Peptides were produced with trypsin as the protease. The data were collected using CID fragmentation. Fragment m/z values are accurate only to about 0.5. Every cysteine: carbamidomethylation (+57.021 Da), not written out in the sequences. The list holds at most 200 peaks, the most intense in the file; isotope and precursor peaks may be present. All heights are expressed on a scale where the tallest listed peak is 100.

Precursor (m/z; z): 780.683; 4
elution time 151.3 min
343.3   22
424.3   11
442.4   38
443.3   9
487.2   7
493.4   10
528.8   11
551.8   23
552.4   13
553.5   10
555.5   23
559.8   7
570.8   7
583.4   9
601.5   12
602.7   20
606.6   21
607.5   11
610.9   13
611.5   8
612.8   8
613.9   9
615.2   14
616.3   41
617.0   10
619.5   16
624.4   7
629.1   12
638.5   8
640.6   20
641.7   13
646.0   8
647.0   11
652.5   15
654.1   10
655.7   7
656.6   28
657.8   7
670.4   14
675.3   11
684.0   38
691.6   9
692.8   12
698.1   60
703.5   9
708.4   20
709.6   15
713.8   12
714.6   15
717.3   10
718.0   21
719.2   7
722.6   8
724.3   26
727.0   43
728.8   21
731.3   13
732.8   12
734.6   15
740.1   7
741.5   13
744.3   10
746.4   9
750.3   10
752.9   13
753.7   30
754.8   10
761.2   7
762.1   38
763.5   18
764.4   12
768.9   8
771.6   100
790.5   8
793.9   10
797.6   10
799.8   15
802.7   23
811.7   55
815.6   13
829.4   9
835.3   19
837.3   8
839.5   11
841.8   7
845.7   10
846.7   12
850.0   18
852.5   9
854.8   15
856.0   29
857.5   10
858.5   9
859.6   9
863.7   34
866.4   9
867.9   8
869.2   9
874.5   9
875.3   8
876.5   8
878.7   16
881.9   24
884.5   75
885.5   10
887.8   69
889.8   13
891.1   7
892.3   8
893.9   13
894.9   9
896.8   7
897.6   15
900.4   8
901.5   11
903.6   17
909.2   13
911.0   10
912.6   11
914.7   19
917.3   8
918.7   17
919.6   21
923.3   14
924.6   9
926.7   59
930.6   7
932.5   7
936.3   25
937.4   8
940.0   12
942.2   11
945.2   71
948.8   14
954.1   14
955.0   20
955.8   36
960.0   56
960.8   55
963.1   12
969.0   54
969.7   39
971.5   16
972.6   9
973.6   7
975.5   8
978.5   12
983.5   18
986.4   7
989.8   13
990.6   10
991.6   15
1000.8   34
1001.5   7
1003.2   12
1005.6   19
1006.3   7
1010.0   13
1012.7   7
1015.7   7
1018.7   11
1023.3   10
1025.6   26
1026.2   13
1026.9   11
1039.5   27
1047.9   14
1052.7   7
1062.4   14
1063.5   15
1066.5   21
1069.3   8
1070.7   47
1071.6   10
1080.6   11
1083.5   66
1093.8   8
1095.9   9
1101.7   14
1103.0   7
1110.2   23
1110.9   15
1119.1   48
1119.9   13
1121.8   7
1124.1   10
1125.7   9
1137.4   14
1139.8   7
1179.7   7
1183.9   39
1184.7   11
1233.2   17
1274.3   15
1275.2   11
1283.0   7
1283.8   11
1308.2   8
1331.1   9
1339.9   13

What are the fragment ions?
343.3 [y3] | 442.4 [y4] | 443.3 [y4 13C] | 555.5 [y5] | 606.6 [b5] | 607.5 [b5 13C] | 638.5 [y6-H2O] | 656.6 [y6] | 698.1 [b12(2+)] | 750.3 [y14(2+)] | 762.1 [b14(2+)] | 771.6 [y7] | 799.8 [y15(2+)] | 811.7 [b15(2+)] | 835.3 [y16(2+)] | 863.7 [y17(2+)] | 869.2 [b16(2+)] | 884.5 [y8] | 885.5 [y8 13C] | 918.7 [b8] | 919.6 [b17(2+)] | 945.2 [y18(2+)] | 955.8 [y9] | 969.0 [b18(2+)] | 989.8 [b9] | 1052.7 [y10-H2O] | 1066.5 [y20(2+)] | 1070.7 [y10] | 1071.6 [y10 13C] | 1083.5 [b20(2+)] | 1101.7 [y21(2+)] | 1119.1 [b21(2+)] | 1137.4 [y22(2+)] | 1183.9 [y11] | 1184.7 [y11 13C] | 1283.0 [y12] | 1339.9 [b25(2+)]

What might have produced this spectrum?
1. IIK(+8.01)ENIQAALEYGAVDTVIDAIDTIVTSK(+8.01) | 99%

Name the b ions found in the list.
b5, b8, b9, b12, b14, b15, b16, b17, b18, b20, b21 and b25.

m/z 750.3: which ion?
m/z 750.3 = y14(2+); the last 14 residues (DTVIDAIDTIVTSK), charge 2+.